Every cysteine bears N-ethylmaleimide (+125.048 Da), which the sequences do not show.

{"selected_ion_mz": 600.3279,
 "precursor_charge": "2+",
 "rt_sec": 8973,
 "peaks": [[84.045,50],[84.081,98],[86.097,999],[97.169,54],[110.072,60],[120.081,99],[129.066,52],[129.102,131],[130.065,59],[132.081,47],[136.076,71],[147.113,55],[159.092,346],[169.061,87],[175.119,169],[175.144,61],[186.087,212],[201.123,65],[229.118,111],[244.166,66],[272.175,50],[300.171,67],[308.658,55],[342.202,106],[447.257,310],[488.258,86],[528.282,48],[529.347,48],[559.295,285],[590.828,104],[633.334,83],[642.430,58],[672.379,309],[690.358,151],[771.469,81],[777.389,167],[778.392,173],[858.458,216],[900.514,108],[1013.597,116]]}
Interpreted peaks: {"imm. Q-NH3": 84.045, "imm. L/I": 86.097, "imm. W": 159.092, "y1": 175.119, "int(AN)": 186.087, "a2": 201.123, "b2": 229.118, "int(LW-CO)": 272.175, "int(LW)": 300.171, "b3": 342.202, "y4": 488.258, "b4": 528.282, "y5": 559.295, "y6": 672.379, "y7": 858.458}
Leading candidate: LDLWLANAQR
ID confidence: confident, 99%
Competing matches: -
Mods: none
Error: -3.8 ppm
Bond coverage: 6 of 9
Protein's organism: Drosophila melanogaster
Measured neutral mass: 1198.641 Da

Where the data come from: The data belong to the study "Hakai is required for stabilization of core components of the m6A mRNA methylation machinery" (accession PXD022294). Source organism: Drosophila melanogaster. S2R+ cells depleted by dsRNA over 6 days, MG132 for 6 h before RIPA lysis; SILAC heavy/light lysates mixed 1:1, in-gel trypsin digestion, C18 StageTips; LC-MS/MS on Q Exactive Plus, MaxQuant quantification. Conditions of this sample: strain: S2R+; material: cells; genotype: control knockdown (lacZ dsRNA). Protease used: trypsin. Peptides were fragmented with HCD and the spectra were recorded on Q Exactive Plus.